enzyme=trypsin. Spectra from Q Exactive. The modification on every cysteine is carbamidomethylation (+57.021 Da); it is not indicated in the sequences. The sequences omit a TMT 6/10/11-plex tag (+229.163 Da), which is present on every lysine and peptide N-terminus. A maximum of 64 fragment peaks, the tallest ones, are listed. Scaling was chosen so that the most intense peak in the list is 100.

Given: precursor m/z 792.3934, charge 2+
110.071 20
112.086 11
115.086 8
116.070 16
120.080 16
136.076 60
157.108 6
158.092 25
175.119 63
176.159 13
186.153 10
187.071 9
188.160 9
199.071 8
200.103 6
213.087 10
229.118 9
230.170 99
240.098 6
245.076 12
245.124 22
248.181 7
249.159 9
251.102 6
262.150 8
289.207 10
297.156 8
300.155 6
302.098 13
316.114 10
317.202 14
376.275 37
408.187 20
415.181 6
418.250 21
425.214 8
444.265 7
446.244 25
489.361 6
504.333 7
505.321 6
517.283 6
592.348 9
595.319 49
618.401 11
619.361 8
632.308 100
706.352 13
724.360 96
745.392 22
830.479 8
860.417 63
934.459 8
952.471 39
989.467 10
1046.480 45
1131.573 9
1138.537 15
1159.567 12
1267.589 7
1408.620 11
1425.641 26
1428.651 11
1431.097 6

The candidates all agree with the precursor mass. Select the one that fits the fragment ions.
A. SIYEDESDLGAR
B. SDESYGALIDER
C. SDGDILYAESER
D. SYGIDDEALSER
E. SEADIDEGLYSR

Choose E, SEADIDEGLYSR.

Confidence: 99%
Peak identities: 632.31 = b4, 230.17 = intact tag, 724.36 = y6, 175.12 = y1, 860.42 = b6, 136.08 = Imm-Y, 595.32 = y5, 1046.48 = b8, 952.47 = y8, 158.09 = y1-NH3, 446.24 = b2, 745.39 = b5, 245.12 = y2-NH3, 418.25 = a2, 408.19 = y3-NH3, 1138.54 = y10, 317.20 = b1, 706.35 = y6-H2O, 302.10 = int DEG, 245.08 = int DE, 1159.57 = b9, 112.09 = Imm-R-NH3, 289.21 = a1, 316.11 = int EAD, 989.47 = b7, 1131.57 = a9, 229.12 = int DI, 187.07 = int AD, 934.46 = y8-H2O, 425.21 = y3, 262.15 = y2, 1267.59 = y11, 300.16 = int ADI, 251.10 = int YS, 517.28 = b3, 415.18 = int ADID, 157.11 = y1-H2O